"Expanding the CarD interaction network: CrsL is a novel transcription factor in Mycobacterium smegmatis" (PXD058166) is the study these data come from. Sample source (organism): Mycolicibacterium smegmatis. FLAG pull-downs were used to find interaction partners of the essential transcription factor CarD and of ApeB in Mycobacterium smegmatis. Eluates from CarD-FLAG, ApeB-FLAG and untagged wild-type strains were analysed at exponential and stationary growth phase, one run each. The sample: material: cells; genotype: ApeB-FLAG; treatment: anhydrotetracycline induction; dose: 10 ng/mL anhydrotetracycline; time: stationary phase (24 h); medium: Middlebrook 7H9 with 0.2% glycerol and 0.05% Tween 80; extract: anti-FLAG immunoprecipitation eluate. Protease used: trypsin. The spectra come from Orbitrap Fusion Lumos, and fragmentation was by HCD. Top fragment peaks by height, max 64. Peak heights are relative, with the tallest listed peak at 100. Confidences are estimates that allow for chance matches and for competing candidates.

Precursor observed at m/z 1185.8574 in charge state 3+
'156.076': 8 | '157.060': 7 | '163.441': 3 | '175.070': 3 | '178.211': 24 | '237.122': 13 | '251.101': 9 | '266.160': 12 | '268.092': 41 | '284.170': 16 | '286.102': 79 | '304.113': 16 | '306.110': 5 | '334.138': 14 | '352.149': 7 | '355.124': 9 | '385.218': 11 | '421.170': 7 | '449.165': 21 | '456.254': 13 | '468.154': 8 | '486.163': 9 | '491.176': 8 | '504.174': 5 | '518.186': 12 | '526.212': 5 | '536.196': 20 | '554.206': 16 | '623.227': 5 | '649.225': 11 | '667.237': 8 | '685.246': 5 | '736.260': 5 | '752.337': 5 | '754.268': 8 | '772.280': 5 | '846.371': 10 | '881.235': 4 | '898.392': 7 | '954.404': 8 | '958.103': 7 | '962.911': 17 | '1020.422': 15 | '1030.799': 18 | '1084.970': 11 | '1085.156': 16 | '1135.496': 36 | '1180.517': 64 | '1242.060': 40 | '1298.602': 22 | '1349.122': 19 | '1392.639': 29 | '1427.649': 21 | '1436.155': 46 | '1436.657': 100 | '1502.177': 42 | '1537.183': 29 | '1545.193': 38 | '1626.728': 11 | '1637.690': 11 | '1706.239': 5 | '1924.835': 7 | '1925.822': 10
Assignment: DSTYSMSSTLTLTKDEYERHNSYTC(cam)EATHK - almost certain, 99%
Modifications: carbamidomethylation on C25
Calculated mass: 3554.5566 Da
Matched intensity: 61%
Bond coverage: 16 of 29
Residues whose order the peaks leave open: D1-T3, T11-K14, Y17-E18, R19-Y23, T24-E26, H29-K30
Fragment assignments: 1436.657 is y24 2+ iso1; 286.102 is b3-H2O; 1436.155 is y24 2+; 1242.060 is y20 2+; 1545.193 is y26 2+; 1392.639 is y23 2+; 1298.602 is y21 2+; 1427.649 is y24-NH3 2+; 449.165 is b4-H2O; 536.196 is b5-H2O; 1349.122 is y22 2+; 962.911 is y15 2+; 284.170 is y2; 304.113 is b3; 554.206 is b5; 1020.422 is y16 2+; 334.138 is internal STY-H2O; 456.254 is y4; 266.160 is y2-H2O; 385.218 is y3; 1626.728 is y27 2+; 846.371 is y7; 251.101 is internal YS; 754.268 is b7-H2O; 667.237 is b6-H2O; 954.404 is y15-NH3 2+; 898.392 is y14 2+; 352.149 is internal STY; 752.337 is y12 2+; 526.212 is a5; 685.246 is b6; 772.280 is b7; 306.110 is internal SMS; 175.070 is a2